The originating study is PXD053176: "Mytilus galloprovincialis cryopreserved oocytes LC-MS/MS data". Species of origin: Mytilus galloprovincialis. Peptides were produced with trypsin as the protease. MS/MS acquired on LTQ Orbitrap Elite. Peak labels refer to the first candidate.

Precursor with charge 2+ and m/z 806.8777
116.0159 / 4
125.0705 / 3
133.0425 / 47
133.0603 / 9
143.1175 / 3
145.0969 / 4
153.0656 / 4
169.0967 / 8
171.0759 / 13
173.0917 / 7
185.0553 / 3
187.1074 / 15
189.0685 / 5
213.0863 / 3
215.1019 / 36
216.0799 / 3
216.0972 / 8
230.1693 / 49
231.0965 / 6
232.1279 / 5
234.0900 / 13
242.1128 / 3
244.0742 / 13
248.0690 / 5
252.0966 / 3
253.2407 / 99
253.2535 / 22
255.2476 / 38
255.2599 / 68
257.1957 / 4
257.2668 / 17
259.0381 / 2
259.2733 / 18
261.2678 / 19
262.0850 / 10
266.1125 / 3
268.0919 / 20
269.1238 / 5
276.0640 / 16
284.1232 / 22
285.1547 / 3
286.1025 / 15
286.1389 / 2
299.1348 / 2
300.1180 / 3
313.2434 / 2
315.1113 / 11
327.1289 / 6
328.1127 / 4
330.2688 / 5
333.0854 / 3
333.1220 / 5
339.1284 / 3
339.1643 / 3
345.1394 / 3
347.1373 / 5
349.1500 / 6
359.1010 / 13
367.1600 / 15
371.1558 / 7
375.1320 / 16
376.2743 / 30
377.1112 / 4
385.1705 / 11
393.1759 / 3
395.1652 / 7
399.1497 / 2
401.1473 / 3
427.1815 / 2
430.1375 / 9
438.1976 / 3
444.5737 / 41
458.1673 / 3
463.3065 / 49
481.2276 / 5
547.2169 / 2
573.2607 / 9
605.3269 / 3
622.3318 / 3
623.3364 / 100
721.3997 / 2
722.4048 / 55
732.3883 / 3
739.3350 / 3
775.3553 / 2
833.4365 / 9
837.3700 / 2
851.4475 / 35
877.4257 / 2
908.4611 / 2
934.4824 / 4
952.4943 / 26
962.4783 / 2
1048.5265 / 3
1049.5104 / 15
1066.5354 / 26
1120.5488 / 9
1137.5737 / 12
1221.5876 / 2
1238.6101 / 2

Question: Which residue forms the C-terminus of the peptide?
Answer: Lysine (K)

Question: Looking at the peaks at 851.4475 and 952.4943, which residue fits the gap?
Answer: gap=101.0468; residue=threonine (T); residue mass=101.0477

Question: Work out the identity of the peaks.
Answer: [(376.27, "y1"), (463.31, "y2"), (623.34, "y3"), (722.40, "y4"), (851.45, "y5"), (952.49, "y6"), (1066.54, "y7"), (1137.57, "y8"), (1238.61, "y9"), (215.10, "b2"), (375.13, "b3"), (547.22, "b5"), (605.33, "y3-H2O"), (833.44, "y5-H2O"), (934.48, "y6-H2O"), (1048.53, "y7-H2O"), (1049.51, "y7-NH3"), (1120.55, "y8-NH3"), (1221.59, "y9-NH3"), (458.17, "b4-H2O"), (187.11, "a2"), (347.14, "a3"), (315.11, "int C(cam)TA-H2O"), (327.13, "int NTE-H2O"), (333.12, "int C(cam)TA"), (345.14, "int NTE"), (359.10, "int DC(cam)T-H2O"), (377.11, "int DC(cam)T"), (133.04, "immonium C(cam)"), (230.17, "intact tag")]

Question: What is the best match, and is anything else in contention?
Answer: VDC(cam)TANTEVC(cam)SK(tmt) (0.99)

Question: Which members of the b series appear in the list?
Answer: b2, b3 and b5.

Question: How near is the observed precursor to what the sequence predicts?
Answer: The m/z should be 806.8791 in theory, so the error is -1.7 ppm.

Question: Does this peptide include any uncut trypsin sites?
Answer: It has none.

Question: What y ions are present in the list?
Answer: y1, y2, y3, y4, y5, y6, y7, y8 and y9.